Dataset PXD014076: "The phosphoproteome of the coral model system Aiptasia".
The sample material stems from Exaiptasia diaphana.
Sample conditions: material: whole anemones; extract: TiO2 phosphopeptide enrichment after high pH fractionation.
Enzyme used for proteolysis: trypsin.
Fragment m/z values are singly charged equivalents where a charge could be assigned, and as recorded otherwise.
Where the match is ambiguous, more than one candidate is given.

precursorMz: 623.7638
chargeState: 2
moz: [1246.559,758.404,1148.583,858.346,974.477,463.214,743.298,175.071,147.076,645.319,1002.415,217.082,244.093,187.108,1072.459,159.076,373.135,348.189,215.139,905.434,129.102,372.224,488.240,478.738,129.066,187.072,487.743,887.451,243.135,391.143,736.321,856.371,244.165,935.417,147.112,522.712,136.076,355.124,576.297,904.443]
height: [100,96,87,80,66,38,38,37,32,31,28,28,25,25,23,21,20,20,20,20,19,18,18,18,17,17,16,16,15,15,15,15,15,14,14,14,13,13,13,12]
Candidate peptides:
#1 SSSELS[Phospho]IDSNK (very high, 99%)
Mods: phosphorylation on S6 | Share of listed intensity explained: 52% | Bonds covered: 7 of 10 | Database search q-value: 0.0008 | Protein match: ZZ-type domain-containing protein (A0A913X9F1) | Protein positions: 496-506 | Species: Exaiptasia diaphana | Measured neutral mass: 1245.513 Da
Annotated peaks:
147.112 → y1+
348.189 → y3+
463.214 → y4+
576.297 → y5+
743.298 → y6+
856.371 → y7+
1072.459 → y9+
175.071 → b2+
391.143 → b4+
129.102 → y1-H2O+
645.319 → y6-H3PO4+
758.404 → y7-H3PO4+
887.451 → y8-H3PO4+
974.477 → y9-H3PO4+
487.743 → y9-H3PO4++
244.093 → b3-H2O+
373.135 → b4-H2O+
147.076 → a2+
215.139 → int(EL-CO)
217.082 → int(SE)
243.135 → int(EL)